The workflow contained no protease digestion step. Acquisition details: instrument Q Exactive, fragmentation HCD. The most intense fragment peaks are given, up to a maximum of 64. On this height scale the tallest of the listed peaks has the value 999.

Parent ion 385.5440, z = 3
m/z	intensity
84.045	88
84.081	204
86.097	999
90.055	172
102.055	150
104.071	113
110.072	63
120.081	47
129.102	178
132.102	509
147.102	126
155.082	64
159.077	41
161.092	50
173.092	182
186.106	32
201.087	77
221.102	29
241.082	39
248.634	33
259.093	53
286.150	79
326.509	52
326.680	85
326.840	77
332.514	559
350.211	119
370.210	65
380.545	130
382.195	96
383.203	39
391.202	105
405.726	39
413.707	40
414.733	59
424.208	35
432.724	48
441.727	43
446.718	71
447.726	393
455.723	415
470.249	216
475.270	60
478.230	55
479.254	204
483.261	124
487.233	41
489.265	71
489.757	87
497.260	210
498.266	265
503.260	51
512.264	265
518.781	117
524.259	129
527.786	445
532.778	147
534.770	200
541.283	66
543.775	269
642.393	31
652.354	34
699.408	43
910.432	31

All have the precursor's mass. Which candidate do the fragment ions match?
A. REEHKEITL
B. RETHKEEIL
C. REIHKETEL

(B)
Matched b and y fragment ions: 4 for A, 9 for B and 3 for C.

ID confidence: very high
Ion assignments:
84.045,imm(E-H2O)
84.081,imm(K-NH3)
86.097,imm(L/I)
102.055,imm(E)
110.072,imm(H)
132.102,y1
286.150,b2
326.680,b5++
382.195,b6-H2O++
391.202,b6++
446.718,b7-H2O++
455.723,b7++
503.260,b8-H2O++
512.264,b8++
524.259,b4
652.354,b5
910.432,b7